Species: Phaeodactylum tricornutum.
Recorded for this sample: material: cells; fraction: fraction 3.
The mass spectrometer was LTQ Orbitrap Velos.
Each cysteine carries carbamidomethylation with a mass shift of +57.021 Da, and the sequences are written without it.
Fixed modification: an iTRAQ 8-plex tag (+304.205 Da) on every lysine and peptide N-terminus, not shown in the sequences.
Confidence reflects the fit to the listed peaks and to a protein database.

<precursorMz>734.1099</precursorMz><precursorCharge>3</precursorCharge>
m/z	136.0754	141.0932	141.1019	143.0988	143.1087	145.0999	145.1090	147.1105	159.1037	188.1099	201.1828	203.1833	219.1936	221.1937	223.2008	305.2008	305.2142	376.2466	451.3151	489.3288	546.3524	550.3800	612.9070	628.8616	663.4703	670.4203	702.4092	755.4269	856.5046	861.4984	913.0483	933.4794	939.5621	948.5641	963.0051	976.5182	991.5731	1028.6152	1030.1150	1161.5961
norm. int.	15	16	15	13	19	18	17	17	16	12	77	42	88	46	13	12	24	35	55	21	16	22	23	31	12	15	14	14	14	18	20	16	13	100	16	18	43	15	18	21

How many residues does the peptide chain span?
A total of 12 residues.

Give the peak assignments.
451.32,y1+
550.38,y2+
663.47,y3+
612.91,y5++
670.42,y6++
856.50,y10++
913.05,y11++
376.25,b1+
489.33,b2+
546.35,b3+
861.50,b6+
976.52,b7+
305.21,cleaved tag

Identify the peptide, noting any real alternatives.
ALGLSDDEKIVK, probability 0.99

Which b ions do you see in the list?
b1, b2, b3, b6 and b7.

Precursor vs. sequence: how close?
The calculated m/z comes out at 734.1154, for an error of -7.4 ppm.